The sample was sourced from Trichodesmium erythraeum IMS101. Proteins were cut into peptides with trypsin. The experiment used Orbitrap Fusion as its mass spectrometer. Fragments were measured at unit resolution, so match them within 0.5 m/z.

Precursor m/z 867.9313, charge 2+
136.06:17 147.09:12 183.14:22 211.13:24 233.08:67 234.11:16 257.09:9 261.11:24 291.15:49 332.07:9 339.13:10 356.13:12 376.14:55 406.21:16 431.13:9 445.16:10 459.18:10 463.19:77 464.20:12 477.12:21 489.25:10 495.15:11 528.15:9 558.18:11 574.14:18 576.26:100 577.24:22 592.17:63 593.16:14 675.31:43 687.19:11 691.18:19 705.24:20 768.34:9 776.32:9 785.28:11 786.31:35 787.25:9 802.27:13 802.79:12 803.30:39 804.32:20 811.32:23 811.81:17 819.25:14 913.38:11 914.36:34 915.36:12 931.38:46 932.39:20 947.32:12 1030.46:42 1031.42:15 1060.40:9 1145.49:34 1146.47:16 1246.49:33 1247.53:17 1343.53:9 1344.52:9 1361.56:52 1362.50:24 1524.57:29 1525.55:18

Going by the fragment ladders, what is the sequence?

The precursor ion at m/z 867.9313 carries charge 2+, so its neutral mass is 1733.848 Da.

Starting from water plus a proton (19.018), the y series reads from the C-terminus:
y1 147.09: +128.07 = K/Q
y2 234.11: +87.02 = S
y3 291.15: +57.04 = G
y4 406.21: +115.06 = D
y5 463.19: +56.98 = G
y6 576.26: +113.07 = L/I
y7 675.31: +99.05 = V
y8 803.30: +127.99 = K/Q
y9 931.38: +128.08 = K/Q
y10 1030.46: +99.08 = V
y11 1145.49: +115.03 = D
y12 1246.49: +101.00 = T
y13 1361.56: +115.07 = D
y14 1524.57: +163.01 = Y
The gap from the last y ion to the whole peptide (MH+) is 210.29, which corresponds to a gap (could be L/I + P, in either order)

From a start of one proton (1.007), the b ions read from the N-terminal end:
b2 211.13: +210.12 = a gap (could be L/I + P, in either order)
b4 489.25: +278.12 = a gap (could be D + Y, or F + M, or M + M(+15.99), in either order)
b6 705.24: +215.99 = a gap (could be D + T, or E + S, in either order)
b7 804.32: +99.08 = V
b8 932.39: +128.07 = K/Q
b9 1060.40: +128.01 = K/Q

Combined: {210.12}YDTDV(K/Q)(K/Q)VLGDGS(K/Q). These steps give only the mass of each gap. Read L as L or I.

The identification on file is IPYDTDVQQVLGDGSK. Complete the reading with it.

- IP: calculated 210.137, observed 210.12
The whole peptide comes to 1733.847 Da, against 1733.848 measured.

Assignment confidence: 0.99
Peak annotations: {"immonium Y": 136.06, "y1": 147.09, "a2": 183.14, "b2": 211.13, "y2": 234.11, "y3": 291.15, "b3-18": 356.13, "y4": 406.21, "y5-18": 445.16, "y5": 463.19, "y5 13C": 464.20, "b4": 489.25, "y6-18": 558.18, "y6": 576.26, "y6 13C": 577.24, "y7": 675.31, "b6-18": 687.19, "b6": 705.24, "a7": 776.32, "b7-18": 786.31, "b7-18 13C": 787.25, "y8": 803.30, "b7": 804.32, "y15(2+)": 811.32, "y9-18": 913.38, "b8-18 or y9-17": 914.36, "y9": 931.38, "b8": 932.39, "y10": 1030.46, "y10 13C": 1031.42, "b9": 1060.40, "y11": 1145.49, "y11 13C": 1146.47, "y12": 1246.49, "y12 13C": 1247.53, "y13-18": 1343.53, "y13": 1361.56, "y13 13C": 1362.50, "y14": 1524.57, "y14 13C": 1525.55}